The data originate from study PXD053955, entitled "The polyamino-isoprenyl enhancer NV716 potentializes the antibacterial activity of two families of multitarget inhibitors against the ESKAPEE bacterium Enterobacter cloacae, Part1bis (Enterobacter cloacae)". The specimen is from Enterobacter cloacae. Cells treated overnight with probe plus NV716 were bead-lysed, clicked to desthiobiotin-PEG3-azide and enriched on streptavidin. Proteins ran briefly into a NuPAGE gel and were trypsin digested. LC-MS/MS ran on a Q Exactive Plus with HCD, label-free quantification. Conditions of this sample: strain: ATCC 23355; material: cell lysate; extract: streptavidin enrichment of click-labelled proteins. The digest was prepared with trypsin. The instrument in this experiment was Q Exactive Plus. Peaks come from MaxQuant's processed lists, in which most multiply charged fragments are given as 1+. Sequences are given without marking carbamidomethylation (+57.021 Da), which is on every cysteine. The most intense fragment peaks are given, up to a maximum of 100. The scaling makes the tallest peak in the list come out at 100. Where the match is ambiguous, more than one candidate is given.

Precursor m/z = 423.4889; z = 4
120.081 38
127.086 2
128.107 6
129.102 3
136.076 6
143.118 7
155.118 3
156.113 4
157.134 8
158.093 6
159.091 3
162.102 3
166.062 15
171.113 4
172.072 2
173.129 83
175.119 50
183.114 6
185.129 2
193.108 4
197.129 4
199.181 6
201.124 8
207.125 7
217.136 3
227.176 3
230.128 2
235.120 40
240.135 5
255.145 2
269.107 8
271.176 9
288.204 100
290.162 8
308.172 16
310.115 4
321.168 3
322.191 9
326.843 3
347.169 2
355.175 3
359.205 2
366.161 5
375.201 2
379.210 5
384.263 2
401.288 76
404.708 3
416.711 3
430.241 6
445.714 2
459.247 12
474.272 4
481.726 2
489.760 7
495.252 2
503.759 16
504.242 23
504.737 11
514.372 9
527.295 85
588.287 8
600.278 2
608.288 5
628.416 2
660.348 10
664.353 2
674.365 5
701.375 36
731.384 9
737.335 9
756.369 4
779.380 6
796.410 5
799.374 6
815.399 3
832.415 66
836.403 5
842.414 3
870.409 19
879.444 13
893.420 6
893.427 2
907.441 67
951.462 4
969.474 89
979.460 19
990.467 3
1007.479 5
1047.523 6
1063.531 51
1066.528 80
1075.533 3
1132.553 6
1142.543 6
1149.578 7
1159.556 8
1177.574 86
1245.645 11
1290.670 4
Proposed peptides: {"GLHAERDQVGNILIR": "very high"}
Elemental formula: C72H123N25O22 | Monoisotopic mass: 1689.9275 Da | Matched intensity: 38% | Bonds covered: 12 of 14 | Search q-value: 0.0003 | Neutral mass: 1689.926 Da | Stretches of unproven order: G1-L2, E5-R6
Ion assignments:
143.118	a2
158.093	y1-NH3
171.113	b2
175.119	y1
271.176	y2-NH3
288.204	y2
290.162	b3-H2O
308.172	b3
322.191	int LHA
379.210	b4
384.263	y3-NH3
401.288	y3
445.714	b8-NH3(2+)
503.759	b9(2+)
514.372	y4
628.416	y5
664.353	b6
779.380	b7
879.444	a8
907.441	b8
1063.531	b10
1149.578	a11
1159.556	b11-H2O
1177.574	b11